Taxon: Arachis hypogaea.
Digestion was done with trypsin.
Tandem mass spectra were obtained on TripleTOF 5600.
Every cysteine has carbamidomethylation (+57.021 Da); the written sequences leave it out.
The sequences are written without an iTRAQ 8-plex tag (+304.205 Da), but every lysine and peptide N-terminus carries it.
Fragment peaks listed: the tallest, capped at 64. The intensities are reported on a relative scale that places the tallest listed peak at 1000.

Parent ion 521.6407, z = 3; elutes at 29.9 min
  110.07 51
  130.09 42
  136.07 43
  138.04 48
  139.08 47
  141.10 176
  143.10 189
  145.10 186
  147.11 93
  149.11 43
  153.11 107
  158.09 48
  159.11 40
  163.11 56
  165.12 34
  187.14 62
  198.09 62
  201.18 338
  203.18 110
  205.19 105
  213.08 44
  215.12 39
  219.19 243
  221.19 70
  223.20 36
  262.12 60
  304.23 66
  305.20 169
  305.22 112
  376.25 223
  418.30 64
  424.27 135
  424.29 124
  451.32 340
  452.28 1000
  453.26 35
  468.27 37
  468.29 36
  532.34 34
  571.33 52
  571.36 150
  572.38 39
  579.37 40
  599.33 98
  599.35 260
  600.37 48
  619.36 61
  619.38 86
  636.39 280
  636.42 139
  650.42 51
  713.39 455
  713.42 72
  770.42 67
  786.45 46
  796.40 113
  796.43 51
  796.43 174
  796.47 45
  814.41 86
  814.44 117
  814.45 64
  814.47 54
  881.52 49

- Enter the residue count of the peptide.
  8 amino acid residues.

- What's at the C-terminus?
  K, lysine.

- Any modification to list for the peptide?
  Nope.

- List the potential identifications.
  FFNTLNAK
Confidence in the match: secure, 99%

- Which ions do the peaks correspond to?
  452.28	b1
713.39	b3
451.32	y1
636.39	y3
599.35	b2
571.36	a2
424.29	a1
814.44	b4
619.38	y3-NH3
796.43	b4-H2O

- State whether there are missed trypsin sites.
  Zero.

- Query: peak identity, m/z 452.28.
  At m/z 452.28: b1, corresponding to the first residue (F), charge 1+.

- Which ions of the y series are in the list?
  y1 and y3.